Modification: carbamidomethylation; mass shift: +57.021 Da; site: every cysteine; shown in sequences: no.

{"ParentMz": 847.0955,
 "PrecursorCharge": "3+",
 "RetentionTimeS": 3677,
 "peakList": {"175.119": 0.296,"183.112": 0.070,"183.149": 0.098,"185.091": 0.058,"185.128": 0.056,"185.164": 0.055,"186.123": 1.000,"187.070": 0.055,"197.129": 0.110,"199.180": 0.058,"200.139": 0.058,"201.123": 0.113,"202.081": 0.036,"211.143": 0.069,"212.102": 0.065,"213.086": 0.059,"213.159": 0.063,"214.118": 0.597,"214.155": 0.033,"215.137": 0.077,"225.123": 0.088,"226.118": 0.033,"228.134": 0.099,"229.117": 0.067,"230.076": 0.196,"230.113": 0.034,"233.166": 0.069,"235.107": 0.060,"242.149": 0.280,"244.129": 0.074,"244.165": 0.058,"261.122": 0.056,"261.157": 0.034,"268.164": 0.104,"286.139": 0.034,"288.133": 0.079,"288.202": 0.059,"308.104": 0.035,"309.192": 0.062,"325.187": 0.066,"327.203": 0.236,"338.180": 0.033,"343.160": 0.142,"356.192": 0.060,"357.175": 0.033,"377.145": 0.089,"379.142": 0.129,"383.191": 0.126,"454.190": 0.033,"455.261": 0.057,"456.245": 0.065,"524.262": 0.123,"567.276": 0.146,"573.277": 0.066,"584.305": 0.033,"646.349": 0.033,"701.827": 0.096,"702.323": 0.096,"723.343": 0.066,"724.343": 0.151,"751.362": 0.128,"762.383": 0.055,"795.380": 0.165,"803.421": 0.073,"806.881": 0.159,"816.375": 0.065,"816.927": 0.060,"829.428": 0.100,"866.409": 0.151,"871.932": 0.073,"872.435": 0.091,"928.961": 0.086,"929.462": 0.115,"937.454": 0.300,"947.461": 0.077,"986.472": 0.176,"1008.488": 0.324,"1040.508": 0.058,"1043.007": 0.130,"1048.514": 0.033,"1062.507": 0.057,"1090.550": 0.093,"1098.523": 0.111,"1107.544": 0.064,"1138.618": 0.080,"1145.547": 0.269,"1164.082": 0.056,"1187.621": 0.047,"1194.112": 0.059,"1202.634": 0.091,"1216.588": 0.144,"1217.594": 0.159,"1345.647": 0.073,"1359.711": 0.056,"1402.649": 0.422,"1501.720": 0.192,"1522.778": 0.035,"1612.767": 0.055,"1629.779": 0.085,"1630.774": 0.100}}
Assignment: NVLQLDNLQVGEAHAAAAAEWYR [very high]
Modifications: none
Calculated monoisotopic mass: 2538.2615 Da
Precursor error: +1.2 ppm
Share of listed intensity explained: 69%
Backbone bonds with an ion: 19 of 22
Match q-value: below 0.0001
Protein match: Uncharacterized protein (PTTT1_LOCUS33242, A0A8J9T7E9)
Residues: 235-257
Measured neutral mass: 2538.265 Da
Order not shown by the fragments: N1-V2, G11-E12, A19-E20
Fragment matches: 175.119: y1, 338.180: y2, 524.262: y3, 724.343: y5, 795.380: y6, 866.409: y7, 937.454: y8, 1008.488: y9, 1145.547: y10, 573.277: y10++, 1216.588: y11, 1402.649: y13, 701.827: y13++, 1501.720: y14, 751.362: y14++, 1629.779: y15, 871.932: y16++, 928.961: y17++, 986.472: y18++, 1043.007: y19++, 214.118: b2, 327.203: b3, 455.261: b4, 1612.767: y15-NH3, 806.881: y15-NH3++, 1098.523: y20-NH3++, 309.192: b3-H2O, 186.123: a2, 185.164: internal-VL-CO, 187.070: internal-GE, 200.139: internal-NL-CO, 201.123: internal-LD-CO, 202.081: internal-DN-CO, 213.159: internal-VL, 214.155: internal-LQ-CO, 228.134: internal-NL, 229.117: internal-LD, 230.076: internal-DN, 242.149: internal-LQ, 286.139: internal-VGE, 343.160: internal-LDN, 356.192: internal-NLQ, 357.175: internal-QLD, 456.245: internal-LDNL, 702.323: y13++ 13C, 872.435: y16++ 13C, 929.462: y17++ 13C, 1217.594: y11 13C, 1630.774: y15 13C

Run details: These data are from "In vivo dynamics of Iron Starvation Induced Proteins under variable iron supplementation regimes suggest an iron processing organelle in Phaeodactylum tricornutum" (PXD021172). The sample was prepared from Phaeodactylum tricornutum. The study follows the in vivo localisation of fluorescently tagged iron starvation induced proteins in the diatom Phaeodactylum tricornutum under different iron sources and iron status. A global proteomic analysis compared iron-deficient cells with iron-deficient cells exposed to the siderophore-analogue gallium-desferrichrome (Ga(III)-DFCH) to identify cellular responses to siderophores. Conditions of this sample: material: cells. The digest was prepared with trypsin. Spectra from Q Exactive Plus.